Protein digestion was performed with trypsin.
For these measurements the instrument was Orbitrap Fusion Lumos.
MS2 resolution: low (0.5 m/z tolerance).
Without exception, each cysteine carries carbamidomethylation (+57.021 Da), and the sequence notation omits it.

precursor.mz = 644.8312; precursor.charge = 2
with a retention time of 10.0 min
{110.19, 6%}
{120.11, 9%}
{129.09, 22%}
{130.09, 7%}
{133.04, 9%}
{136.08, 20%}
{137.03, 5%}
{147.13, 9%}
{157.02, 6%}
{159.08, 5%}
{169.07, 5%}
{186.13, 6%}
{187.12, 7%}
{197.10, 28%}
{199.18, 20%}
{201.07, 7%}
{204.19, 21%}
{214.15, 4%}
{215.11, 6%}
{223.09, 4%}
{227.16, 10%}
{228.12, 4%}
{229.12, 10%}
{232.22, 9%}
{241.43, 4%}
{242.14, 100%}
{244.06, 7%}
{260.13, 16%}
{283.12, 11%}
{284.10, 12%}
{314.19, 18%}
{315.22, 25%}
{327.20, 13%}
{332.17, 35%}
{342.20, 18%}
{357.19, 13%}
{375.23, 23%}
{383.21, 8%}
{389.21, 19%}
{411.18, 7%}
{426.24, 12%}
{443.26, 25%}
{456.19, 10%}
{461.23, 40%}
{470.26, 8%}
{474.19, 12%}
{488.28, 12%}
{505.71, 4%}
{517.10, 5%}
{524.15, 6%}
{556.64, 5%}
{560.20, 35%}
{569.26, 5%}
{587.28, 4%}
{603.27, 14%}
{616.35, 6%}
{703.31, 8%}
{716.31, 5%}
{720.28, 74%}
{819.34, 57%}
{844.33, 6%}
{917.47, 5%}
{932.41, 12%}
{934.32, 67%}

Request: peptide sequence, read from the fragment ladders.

In neutral form, the 2+ precursor at m/z 644.8312 has a mass of 1287.648 Da.

y ions: C-terminus first, starting mass water plus a proton (19.018):
y1 147.13: +128.11 = K/Q
y2 204.19: +57.06 = G
y3 332.17: +127.98 = K/Q
y4 461.23: +129.06 = E
y5 560.20: +98.97 = V
y6 720.28: +160.08 = C(+57.02)
y7 819.34: +99.06 = V
y8 934.32: +114.98 = D
Gap from the last y ion to MH+: 354.34 = an unresolved gap

b ladder as read from the N-terminus, with a proton (1.007) as the base:
b(n) 129.09: +128.08 = a mass that would fit K/Q, or A + G
b(n) 242.14: +113.05 = L/I
b(n) 470.26: +228.12 = a mass that would fit D + L/I, or E + V, or M + P, or N + N
b(n) 569.26: +99.00 = V

Across the two ladders, b 242.14 to the complement of y 934.32: 113.20 = L/I

Combined: (128.08 Da)LLDVCVE(K/Q)G(K/Q). These steps give only the mass of each gap. Each L may be isoleucine.

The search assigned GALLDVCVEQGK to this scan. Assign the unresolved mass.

The gap of 128.08 is GA, calculated 128.059.
The peptide's calculated mass is 1287.649 Da.

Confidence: 99%
Fragment ions: y1 +K 147.13 | y2 +G 204.19 | y3 +Q 332.17 | y4 +E 461.23 | y5 +V 560.20 | y6 +C 720.28 | y7 +V 819.34 | y8 +D 934.32 | y9(2+) +L 524.15 | y11(2+) +AL 616.35 | b2 +GA 129.09 | b3 +L 242.14 | b5 +LD 470.26 | b6 +V 569.26 | y2-H2O 186.13 | y2-NH3 187.12 | y3-H2O 314.19 | y3-NH3 315.22 | y4-H2O 443.26 | y6-NH3 703.31 | y8-NH3 917.47 | a3 214.15 | a4 327.20